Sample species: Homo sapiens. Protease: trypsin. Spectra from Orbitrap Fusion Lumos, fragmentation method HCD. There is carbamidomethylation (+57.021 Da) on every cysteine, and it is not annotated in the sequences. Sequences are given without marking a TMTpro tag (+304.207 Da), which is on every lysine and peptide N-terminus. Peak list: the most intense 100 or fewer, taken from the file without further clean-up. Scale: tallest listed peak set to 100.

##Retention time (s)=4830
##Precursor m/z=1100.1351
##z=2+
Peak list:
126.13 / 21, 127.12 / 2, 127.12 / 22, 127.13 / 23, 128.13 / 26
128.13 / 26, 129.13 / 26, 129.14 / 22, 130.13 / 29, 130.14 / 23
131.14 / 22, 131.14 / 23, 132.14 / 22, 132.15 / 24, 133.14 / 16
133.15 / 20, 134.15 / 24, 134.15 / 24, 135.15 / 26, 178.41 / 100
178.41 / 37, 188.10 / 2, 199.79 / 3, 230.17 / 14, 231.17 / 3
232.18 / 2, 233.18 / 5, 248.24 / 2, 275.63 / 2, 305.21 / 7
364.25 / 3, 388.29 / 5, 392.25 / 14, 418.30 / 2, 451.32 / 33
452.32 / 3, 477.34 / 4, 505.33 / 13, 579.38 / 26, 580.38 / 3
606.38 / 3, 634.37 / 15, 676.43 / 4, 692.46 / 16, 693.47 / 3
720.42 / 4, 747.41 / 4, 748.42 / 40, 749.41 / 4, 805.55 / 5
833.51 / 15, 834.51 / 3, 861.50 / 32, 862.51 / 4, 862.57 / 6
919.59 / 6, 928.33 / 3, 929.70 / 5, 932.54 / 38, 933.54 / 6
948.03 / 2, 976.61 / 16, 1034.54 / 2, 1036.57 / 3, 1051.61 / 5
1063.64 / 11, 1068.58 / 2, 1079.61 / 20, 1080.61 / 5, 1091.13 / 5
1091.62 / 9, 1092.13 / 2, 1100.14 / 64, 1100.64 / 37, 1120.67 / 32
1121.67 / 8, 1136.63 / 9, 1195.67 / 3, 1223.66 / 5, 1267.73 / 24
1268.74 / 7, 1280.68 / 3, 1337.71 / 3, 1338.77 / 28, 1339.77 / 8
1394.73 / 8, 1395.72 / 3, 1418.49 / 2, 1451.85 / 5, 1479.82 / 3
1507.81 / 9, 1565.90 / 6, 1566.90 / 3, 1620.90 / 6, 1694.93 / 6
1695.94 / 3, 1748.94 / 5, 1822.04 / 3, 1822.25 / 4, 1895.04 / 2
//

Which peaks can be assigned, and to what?
1100.14  precursor++
748.42  b4+
932.54  b6+
1100.64  precursor++ M+1
451.32  y1+
861.50  b5+
1120.67  y9+
130.13  reporter ion
1338.77  y11+
129.13  reporter ion
128.13  reporter ion
579.38  y2+
128.13  reporter ion
135.15  reporter ion
132.15  reporter ion
134.15  reporter ion
134.15  reporter ion
1267.73  y10+
127.13  reporter ion
130.14  reporter ion
131.14  reporter ion
129.14  reporter ion
127.12  reporter ion
131.14  reporter ion
132.14  reporter ion
126.13  reporter ion
133.15  reporter ion
1079.61  b7+
133.14  reporter ion
976.61  y7+
692.46  y3+
833.51  a5+
634.37  b3+
392.25  b1+
505.33  b2+
1063.64  y8+
1136.63  b8+
1091.62  precursor-NH3++
1507.81  b13+
1394.73  b12+
1339.77  y11+ M+1
1121.67  y9+ M+1
305.21  whole tag
1268.74  y10+ M+1
933.54  b6+ M+1
1694.93  y14+
862.57  y5+
919.59  y6+
1565.90  y13+
1620.90  b14+
1748.94  b15+
1051.61  a7+
1091.13  precursor-H2O++
1080.61  b7+ M+1
805.55  y4+
1223.66  b9+
1451.85  y12+
477.34  a2+
720.42  a4+
862.51  b5+ M+1
834.51  a5+ M+1
1695.94  y14+ M+1
1280.68  b10+
364.25  a1+
1195.67  a9+
606.38  a3+
452.32  y1+ M+1
580.38  y2+ M+1
1337.71  b11+
1479.82  a13+
1566.90  y13+ M+1
693.47  y3+ M+1
1092.13  precursor-NH3++ M+1
127.12  reporter ion

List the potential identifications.
  SIENIAFGSGGGLLQK (0.99)